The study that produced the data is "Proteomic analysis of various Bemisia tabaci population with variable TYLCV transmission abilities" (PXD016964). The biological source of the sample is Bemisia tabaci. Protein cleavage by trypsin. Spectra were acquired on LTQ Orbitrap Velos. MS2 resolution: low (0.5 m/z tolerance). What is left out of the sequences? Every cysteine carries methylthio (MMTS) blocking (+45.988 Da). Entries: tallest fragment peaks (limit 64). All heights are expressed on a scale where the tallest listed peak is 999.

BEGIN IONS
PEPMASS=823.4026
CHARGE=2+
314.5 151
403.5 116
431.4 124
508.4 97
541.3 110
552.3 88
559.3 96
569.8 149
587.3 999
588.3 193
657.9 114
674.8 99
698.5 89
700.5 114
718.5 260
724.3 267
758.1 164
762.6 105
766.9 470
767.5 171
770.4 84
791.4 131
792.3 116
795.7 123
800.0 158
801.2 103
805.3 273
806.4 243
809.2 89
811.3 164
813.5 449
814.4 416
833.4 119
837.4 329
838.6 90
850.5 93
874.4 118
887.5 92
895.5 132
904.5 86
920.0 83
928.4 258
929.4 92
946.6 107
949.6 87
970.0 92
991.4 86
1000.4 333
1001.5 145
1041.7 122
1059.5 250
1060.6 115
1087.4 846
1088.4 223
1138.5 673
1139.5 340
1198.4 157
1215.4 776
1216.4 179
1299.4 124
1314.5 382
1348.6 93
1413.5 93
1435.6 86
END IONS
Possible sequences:
- MTVVQSYICEVLSK, firm, 99%
PTMs: only the fixed ones | Elemental formula: C71H120N16O22S3 | Calculated monoisotopic mass: 1644.7925 Da | Error: -1.1 ppm | Matched intensity: 36% | Bonds covered: 9 of 13 | Protein: Calcium-transporting ATPase (BEMITA_LOCUS12620, A0A9P0AN36) | Residues: 457-470 | Neutral mass: 1644.791 Da | Stretches of unproven order: C9-V11, L12-K14
Peaks accounted for:
mz,ion
431.4,b4
541.3,b5-18
559.3,b5
657.9,y11^2+
724.3,y6
758.1,y13^2+
791.4,b7-18
809.2,b7
837.4,y7
904.5,b8-18
1000.4,y8
1001.5,y8 isotope
1087.4,y9
1088.4,y9 isotope
1198.4,y10-17
1215.4,y10
1216.4,y10 isotope
1299.4,b11
1314.5,y11
1413.5,y12